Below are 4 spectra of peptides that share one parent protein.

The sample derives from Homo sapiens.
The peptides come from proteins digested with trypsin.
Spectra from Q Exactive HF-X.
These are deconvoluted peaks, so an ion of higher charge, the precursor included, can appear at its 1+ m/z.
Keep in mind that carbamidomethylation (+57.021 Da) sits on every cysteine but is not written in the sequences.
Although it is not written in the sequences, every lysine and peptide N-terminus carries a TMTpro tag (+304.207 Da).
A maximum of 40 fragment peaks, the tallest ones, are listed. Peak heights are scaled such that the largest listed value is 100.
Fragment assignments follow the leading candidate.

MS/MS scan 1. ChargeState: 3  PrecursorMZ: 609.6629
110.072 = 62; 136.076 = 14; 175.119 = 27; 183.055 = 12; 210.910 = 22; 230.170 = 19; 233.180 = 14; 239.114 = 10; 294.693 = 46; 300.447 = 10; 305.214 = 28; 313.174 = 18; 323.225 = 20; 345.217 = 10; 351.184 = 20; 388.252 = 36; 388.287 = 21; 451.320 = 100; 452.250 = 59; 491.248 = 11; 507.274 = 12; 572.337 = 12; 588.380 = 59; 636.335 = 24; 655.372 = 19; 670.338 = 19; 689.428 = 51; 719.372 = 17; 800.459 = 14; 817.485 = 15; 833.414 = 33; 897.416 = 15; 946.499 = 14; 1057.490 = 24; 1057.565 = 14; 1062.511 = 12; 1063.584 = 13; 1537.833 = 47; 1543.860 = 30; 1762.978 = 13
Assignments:
| m/z | ion |
|---|---|
| 110.07 | H immonium |
| 239.11 | int(TH) |
| 294.69 | y2++ |
| 305.21 | cleaved tag |
| 345.22 | y3++ |
| 451.32 | y1 |
| 452.25 | b1 |
| 572.34 | b3-CH4SO |
| 588.38 | y2 |
| 636.34 | b3 |
| 689.43 | y3 |
| 719.37 | b4-CH4SO |
| 800.46 | y4-NH3 |
| 817.49 | y4 |
| 833.41 | b5-CH4SO |
| 897.42 | b5 |
| 946.50 | b6-CH4SO |
Interpretation: M[+15.9949]PSM[+15.9949]NIQTHK (99%)

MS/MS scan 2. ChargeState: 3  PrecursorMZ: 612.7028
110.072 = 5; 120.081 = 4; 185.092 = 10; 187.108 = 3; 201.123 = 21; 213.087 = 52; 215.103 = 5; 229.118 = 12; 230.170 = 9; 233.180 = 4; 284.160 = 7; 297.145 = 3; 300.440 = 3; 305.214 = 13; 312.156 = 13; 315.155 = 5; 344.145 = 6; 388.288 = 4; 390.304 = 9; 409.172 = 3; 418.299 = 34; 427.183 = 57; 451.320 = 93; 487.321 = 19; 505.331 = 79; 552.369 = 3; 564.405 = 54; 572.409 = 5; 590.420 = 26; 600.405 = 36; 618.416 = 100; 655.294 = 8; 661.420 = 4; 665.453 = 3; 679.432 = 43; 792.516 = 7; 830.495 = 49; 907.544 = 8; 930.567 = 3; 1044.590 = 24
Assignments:
| m/z | ion |
|---|---|
| 185.09 | int(PD-CO) |
| 187.11 | int(DV-CO) |
| 201.12 | int(SI) |
| 213.09 | int(PD) |
| 215.10 | int(DV) |
| 229.12 | int(DL) |
| 305.21 | cleaved tag |
| 312.16 | int(PDV) |
| 344.15 | int(DLD) |
| 390.30 | a1 |
| 418.30 | b1 |
| 427.18 | int(PDVD) |
| 451.32 | y1 |
| 487.32 | b2-H2O |
| 505.33 | b2 |
| 564.41 | y2 |
| 590.42 | a3 |
| 600.41 | b3-H2O |
| 618.42 | b3 |
| 655.29 | int(PDVDLD) |
| 661.42 | y3-H2O |
| 679.43 | y3 |
| 792.52 | y4 |
| 830.50 | b5 |
| 907.54 | y5 |
| 1044.59 | b7 |
Interpretation: ISIPDVDLDLK (99%)

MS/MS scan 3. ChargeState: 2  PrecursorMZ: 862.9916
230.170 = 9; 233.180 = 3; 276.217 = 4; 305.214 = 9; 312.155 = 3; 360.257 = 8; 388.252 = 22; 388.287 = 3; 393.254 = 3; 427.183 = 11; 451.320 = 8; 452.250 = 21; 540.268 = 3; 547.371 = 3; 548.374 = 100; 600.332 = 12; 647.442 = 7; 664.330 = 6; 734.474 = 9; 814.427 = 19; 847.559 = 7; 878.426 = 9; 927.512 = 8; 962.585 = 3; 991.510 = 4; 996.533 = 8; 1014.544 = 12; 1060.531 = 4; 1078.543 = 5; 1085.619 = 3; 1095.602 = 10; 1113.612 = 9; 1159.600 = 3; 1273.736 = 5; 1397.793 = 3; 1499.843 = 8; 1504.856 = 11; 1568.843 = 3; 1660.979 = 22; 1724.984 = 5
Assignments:
| m/z | ion |
|---|---|
| 305.21 | cleaved tag |
| 312.16 | int(PDV) |
| 427.18 | int(PDVD) |
| 451.32 | y1 |
| 452.25 | b1 |
| 540.27 | int(PDVDI) |
| 548.37 | y2 |
| 600.33 | b3-CH4SO |
| 647.44 | y3 |
| 664.33 | b3 |
| 734.47 | y4 |
| 814.43 | b5-CH4SO |
| 847.56 | y5 |
| 878.43 | b5 |
| 927.51 | b6-CH4SO |
| 962.59 | y6 |
| 991.51 | b6 |
| 1014.54 | b7-CH4SO |
| 1060.53 | b7-H2O |
| 1078.54 | b7 |
| 1113.61 | b8-CH4SO |
| 1159.60 | b8-H2O |
| 1273.74 | y9 |
| 1724.98 | p |
Interpretation: M[+15.9949]PDVDISVPK (99%)

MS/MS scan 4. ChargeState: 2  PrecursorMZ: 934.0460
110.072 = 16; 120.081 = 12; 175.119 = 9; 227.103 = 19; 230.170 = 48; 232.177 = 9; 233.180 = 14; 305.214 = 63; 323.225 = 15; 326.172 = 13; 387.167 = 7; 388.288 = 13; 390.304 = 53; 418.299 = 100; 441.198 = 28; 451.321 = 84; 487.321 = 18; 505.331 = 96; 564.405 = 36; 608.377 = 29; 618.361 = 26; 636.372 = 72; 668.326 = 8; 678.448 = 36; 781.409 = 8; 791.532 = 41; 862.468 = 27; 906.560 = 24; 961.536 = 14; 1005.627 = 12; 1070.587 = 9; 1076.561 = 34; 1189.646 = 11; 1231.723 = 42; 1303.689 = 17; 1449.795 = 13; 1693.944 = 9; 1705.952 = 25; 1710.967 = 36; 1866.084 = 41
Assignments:
| m/z | ion |
|---|---|
| 227.10 | int(PE) |
| 305.21 | cleaved tag |
| 326.17 | int(PEV) |
| 390.30 | a1 |
| 418.30 | b1 |
| 441.20 | int(PEVD) |
| 451.32 | y1 |
| 487.32 | b2-H2O |
| 505.33 | b2 |
| 564.41 | y2 |
| 608.38 | a3 |
| 618.36 | b3-H2O |
| 636.37 | b3 |
| 668.33 | int(PEVDLN) |
| 678.45 | y3 |
| 791.53 | y4 |
| 862.47 | b5 |
| 906.56 | y5 |
| 961.54 | b6 |
| 1005.63 | y6 |
| 1076.56 | b7 |
| 1189.65 | b8 |
| 1231.72 | y8 |
| 1303.69 | b9 |
| 1449.80 | y10 |
Interpretation: ISMPEVDLNLK (99%)

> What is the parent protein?
Neuroblast differentiation-associated protein AHNAK (AHNAK, Q09666).